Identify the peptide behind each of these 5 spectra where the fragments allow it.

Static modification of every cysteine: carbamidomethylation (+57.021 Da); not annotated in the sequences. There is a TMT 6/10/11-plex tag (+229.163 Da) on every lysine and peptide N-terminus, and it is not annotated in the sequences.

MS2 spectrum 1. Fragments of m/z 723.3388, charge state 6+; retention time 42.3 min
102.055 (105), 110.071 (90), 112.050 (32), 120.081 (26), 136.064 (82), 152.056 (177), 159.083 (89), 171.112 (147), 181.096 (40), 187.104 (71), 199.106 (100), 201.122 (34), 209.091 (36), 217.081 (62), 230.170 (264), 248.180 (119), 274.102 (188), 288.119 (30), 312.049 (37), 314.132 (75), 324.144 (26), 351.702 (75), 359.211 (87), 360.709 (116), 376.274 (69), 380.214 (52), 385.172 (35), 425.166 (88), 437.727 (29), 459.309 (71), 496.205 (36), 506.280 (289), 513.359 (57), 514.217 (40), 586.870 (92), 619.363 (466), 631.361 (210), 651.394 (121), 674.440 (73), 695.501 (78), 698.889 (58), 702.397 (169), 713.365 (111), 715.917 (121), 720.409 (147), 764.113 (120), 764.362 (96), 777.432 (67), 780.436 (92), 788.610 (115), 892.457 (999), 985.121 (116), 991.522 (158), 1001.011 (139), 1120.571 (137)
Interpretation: EFITGDVEPTDAESEWHS(ph)ENEEEEKLAGDM(ox)K
Conf.: 35%
Also possible: EFITGDVEPTDAES(ph)EWHSENEEEEKLAGDM(ox)K 35%; EFITGDVEPT(ph)DAESEWHSENEEEEKLAGDM(ox)K 15%
Localization is not certain.
Marked peaks, assuming the first:
376.274	y1
359.211	b1
506.280	b2
619.363	b3
720.409	b4
777.432	b5
892.457	b6
991.522	b7
1120.571	b8
459.309	y2-CH4SO
631.361	y4-CH4SO
702.397	b4-H2O
171.112	int PT-CO
181.096	int PT-H2O
199.106	int PT
217.081	int TD
274.102	int TGD
288.119	int TDA
314.132	int PTD
324.144	int WH
385.172	int PTDA
102.055	E immonium
110.071	H immonium
120.081	F immonium
230.170	tag ion

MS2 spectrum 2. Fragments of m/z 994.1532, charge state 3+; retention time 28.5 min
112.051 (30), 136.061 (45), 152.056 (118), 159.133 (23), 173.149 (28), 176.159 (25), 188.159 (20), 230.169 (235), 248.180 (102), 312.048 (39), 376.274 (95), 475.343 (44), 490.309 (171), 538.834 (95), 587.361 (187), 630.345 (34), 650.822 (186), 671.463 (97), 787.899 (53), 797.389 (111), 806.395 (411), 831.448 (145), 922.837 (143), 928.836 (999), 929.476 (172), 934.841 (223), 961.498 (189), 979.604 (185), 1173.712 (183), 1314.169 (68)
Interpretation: AGTRTDS(ph)REDEIS(ph)PPPPNPVVK
Conf.: 85%
Matched intensity: 41%
Bonds covered: 7 of 21
Marked peaks:
376.274	y1
475.343	y2
671.463	y4
979.604	y7
490.309	y7 2+
538.834	y8 2+
1173.712	y9
587.361	y9 2+
831.448	b6
650.822	b10-H3PO4 2+
961.498	precursor-H3PO4 3+
230.169	tag ion

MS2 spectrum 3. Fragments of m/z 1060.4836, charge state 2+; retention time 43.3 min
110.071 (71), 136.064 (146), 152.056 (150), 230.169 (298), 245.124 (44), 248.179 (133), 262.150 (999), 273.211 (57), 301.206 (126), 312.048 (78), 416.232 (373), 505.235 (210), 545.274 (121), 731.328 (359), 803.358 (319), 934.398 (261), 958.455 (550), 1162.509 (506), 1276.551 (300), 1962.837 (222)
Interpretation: ADEEEMLDNLPEAGDSR
Conf.: 99%
Matched intensity: 85%
Bonds covered: 10 of 16
Marked peaks:
262.150	y2
505.235	y5
731.328	y7
958.455	y9
301.206	b1
416.232	b2
545.274	b3
803.358	b5
934.398	b6
1162.509	b8
1276.551	b9
245.124	y2-NH3
273.211	a1
230.169	tag ion

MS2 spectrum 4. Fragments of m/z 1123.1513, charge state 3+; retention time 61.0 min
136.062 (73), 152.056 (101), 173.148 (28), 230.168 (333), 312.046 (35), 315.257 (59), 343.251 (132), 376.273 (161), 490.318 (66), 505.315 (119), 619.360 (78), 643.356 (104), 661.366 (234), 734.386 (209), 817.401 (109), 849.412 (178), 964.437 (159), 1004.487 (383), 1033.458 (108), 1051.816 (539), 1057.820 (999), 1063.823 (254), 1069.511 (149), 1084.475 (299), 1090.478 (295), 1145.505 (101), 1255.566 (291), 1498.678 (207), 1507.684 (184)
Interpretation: LFEDDDS(ph)NEKLFDEEEDSS(ph)EK
Conf.: 60%
Also possible: LFEDDDS(ph)NEKLFDEEEDS(ph)SEK 35%
Localization is not certain.
Marked peaks, assuming the first:
376.273	y1
505.315	y2
343.251	b1
490.318	b2
619.360	b3
734.386	b4
849.412	b5
964.437	b6
661.366	y4-H3PO4
1033.458	b7-H3PO4
817.401	b10-H3PO4 2+
1069.511	b14-H3PO4 2+
315.257	a1
230.168	tag ion

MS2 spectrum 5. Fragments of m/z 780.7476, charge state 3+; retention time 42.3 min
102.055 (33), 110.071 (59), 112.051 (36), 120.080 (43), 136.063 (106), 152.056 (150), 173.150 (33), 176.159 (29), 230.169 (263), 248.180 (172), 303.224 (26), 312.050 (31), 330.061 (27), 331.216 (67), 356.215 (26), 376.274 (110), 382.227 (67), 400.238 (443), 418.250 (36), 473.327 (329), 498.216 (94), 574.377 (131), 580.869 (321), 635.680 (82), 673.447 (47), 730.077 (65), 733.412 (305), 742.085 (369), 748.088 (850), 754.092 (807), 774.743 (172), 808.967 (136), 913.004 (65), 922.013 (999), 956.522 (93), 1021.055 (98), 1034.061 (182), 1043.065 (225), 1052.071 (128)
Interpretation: TS(ph)PENVQDRFALVTPK
Conf.: 90%
Matched intensity: 58%
Bonds covered: 8 of 15
Marked peaks:
376.274	y1
473.327	y2
574.377	y3
673.447	y4
580.869	y8 2+
808.967	y12 2+
922.013	y14 2+
331.216	b1
498.216	b2
913.004	y14-H2O 2+
956.522	y15-H3PO4 2+
400.238	b2-H3PO4
303.224	a1
748.088	precursor-H3PO4 3+
774.743	precursor-H2O 3+
102.055	E immonium
120.080	F immonium
230.169	tag ion

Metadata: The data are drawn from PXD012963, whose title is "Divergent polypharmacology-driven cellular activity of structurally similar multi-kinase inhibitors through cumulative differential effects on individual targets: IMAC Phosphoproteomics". The material is from Homo sapiens. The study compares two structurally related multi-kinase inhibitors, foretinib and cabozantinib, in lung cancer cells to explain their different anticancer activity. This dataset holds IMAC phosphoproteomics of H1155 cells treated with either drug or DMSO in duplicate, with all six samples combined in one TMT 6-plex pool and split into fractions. Peptides were produced with trypsin as the protease. Analysis was carried out on Q Exactive.